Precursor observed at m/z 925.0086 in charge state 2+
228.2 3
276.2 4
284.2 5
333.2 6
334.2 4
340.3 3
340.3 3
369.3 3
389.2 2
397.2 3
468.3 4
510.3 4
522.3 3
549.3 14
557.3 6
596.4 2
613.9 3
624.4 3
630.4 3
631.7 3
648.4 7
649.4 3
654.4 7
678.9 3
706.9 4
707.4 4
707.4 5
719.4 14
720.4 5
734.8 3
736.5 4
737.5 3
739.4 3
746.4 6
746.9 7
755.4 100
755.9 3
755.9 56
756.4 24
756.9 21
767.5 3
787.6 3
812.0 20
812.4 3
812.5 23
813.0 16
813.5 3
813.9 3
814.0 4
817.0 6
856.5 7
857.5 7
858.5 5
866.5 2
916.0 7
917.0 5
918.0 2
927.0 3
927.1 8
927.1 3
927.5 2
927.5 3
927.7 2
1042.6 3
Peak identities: y2 +TR = 276.2, y3 +G = 333.2, y5 +SE = 549.3, y6 +V = 648.4, y7 +A = 719.4, y8 +H = 856.5, y9 +K(+58.01) = 1042.6, y14^2 = 755.4, y15^2 +L = 812.0, b3 +LIL = 340.3, b7 = 736.5, y6-18 = 630.4, y6 M+1 = 649.4, y7 M+1 = 720.4
Leading candidate: LILPGELAK(+58.01)HAVSEGTR 75%
Neutral mass: 1848.003 Da

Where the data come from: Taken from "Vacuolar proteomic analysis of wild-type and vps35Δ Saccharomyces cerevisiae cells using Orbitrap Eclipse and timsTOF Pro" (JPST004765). Species: Saccharomyces cerevisiae. Recorded for this sample: strain: BY4741; material: isolated vacuoles; genotype: vps35 deletion; time: stationary phase. The digest was prepared with trypsin. Fragments were measured at unit resolution, so match them within 0.5 m/z.